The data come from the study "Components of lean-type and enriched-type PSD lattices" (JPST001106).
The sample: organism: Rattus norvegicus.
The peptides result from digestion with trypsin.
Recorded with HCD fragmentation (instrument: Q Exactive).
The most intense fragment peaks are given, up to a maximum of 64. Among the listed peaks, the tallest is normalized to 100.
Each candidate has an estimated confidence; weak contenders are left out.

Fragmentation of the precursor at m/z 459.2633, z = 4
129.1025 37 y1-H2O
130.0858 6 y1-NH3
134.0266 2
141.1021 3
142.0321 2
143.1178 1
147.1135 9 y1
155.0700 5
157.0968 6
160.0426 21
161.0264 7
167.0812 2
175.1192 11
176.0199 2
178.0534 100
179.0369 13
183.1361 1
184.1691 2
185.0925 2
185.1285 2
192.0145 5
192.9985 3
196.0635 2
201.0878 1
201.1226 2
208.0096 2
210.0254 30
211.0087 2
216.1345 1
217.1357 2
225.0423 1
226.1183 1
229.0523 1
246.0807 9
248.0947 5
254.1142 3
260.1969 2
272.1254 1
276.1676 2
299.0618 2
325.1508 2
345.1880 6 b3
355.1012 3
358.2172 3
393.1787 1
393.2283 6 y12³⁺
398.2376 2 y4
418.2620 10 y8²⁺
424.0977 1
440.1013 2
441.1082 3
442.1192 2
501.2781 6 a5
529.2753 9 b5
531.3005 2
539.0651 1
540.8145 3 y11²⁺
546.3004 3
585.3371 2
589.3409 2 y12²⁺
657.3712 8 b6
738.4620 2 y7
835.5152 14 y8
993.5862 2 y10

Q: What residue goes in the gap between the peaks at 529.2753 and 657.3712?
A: Gap: 128.0959 | Match: lysine (K) | Residue mass: 128.0950

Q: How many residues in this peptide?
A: It contains 18 residues.

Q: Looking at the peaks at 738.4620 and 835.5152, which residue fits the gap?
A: Gap of 97.0532 observed, consistent with residue mass 97.0528 for proline (P).

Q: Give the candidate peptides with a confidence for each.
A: RTSPSKPSSAPALRPGPK
Posterior probability: 99%

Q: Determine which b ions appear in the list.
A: b3, b5 and b6.

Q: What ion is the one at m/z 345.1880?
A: The annotation at m/z 345.1880 is b3, which stands for the first 3 residues (RTS), charge 1+.

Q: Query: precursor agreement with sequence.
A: A theoretical m/z of 459.2628 puts the error at +1.1 ppm.

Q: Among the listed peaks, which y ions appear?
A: y1, y4, y7, y8, y10, y11 and y12.